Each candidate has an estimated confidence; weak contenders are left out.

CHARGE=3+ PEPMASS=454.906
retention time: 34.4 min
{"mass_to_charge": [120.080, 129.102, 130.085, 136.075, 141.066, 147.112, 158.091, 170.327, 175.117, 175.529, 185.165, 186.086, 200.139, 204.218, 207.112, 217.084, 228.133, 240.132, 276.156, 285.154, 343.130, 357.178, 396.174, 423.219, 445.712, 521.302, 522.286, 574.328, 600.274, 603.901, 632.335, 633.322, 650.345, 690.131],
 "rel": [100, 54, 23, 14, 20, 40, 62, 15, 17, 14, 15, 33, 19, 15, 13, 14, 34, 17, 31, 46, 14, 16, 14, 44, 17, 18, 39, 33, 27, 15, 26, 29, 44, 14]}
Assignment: NAVSNNIQVFEK [0.99]
Monoisotopic mass: 1361.6939 Da; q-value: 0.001; Source protein: SEC7 domain-containing protein (agef-1, G5EFH7); Residues: 342-353; Taxon: Caenorhabditis elegans
Peak annotations: [(120.080, "immonium F"), (129.102, "y(1)-H2O"), (130.085, "y(1)-NH3"), (147.112, "y(1)"), (158.091, "a(2)"), (186.086, "b(2)"), (200.139, "NI-CO internal"), (228.133, "NI internal"), (276.156, "y(2)"), (285.154, "b(3)"), (423.219, "y(3)"), (522.286, "y(4)"), (600.274, "b(6)"), (632.335, "y(5)-H2O"), (633.322, "y(5)-NH3"), (650.345, "y(5)")]

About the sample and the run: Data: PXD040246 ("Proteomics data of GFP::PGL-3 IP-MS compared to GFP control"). The sample is from Caenorhabditis elegans. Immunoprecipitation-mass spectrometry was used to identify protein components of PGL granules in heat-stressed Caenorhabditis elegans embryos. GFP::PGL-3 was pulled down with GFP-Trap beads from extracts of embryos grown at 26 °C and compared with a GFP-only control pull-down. Recorded for this sample: material: embryos; treatment: heat stress (26 °C); extract: GFP-Trap immunoprecipitation. enzyme=trypsin. Precursors were fragmented using HCD; instrument: Orbitrap Exploris 480.